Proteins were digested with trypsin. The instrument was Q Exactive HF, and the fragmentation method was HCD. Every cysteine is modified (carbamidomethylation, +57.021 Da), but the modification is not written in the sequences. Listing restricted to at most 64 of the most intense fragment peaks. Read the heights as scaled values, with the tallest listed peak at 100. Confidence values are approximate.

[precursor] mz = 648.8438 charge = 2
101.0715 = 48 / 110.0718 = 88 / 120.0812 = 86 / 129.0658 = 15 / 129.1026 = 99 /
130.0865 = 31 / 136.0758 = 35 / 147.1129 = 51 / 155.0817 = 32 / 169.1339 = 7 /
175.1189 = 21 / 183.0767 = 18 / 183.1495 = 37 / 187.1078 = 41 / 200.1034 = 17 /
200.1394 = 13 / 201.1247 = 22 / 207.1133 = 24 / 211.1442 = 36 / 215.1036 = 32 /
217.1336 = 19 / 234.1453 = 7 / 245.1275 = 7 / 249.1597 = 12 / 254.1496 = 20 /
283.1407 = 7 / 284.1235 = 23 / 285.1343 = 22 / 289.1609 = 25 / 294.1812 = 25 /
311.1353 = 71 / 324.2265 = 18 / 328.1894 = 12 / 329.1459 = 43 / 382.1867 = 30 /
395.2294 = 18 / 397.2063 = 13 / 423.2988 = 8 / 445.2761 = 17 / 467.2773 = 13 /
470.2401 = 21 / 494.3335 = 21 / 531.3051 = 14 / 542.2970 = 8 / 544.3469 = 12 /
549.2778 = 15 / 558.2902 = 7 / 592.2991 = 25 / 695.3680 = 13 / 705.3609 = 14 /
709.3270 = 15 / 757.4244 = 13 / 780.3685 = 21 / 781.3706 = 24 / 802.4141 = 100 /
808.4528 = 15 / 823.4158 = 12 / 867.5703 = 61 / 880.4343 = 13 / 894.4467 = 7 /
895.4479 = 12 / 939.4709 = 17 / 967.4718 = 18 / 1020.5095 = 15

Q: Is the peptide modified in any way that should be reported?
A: No reportable modification.

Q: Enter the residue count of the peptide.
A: Residue count: 10.

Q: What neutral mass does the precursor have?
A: 1295.673 Da, found by subtracting 1.00728 from the m/z and multiplying the difference by 2.

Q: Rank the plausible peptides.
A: IPFHPYFTFK
Assignment confidence: 0.99

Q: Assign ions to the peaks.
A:
110.07  Imm-H
120.08  Imm-F
129.10  y1-H2O
130.09  y1-NH3
136.08  Imm-Y
147.11  y1
183.15  a2
211.14  b2
294.18  y2
382.19  int. PFH
395.23  y3
470.24  y7^2
542.30  y4
592.30  y9^2
705.36  y5
802.41  y6
939.47  y7

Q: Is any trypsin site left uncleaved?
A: Missed sites: 0.

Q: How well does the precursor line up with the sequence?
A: Calc. m/z 648.8424, error +2.1 ppm.